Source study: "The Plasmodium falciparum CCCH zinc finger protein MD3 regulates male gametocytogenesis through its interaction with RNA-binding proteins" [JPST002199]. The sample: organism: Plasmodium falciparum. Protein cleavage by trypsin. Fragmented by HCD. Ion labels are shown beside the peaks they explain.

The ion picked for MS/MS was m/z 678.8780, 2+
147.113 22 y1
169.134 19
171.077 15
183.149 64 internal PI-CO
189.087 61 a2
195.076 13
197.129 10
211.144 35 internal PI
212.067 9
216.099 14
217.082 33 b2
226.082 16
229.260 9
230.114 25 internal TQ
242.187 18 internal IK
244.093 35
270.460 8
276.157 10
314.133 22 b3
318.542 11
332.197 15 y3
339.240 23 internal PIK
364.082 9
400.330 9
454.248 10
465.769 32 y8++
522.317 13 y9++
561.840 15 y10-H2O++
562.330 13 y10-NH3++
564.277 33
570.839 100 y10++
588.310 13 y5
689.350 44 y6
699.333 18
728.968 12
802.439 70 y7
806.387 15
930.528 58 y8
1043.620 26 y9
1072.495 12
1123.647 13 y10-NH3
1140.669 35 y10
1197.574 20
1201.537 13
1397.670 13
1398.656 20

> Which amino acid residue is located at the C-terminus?
It is lysine (K).

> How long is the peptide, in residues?
The peptide is 12 residues long.

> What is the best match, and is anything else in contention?
SEPIKLTQQNAK - confident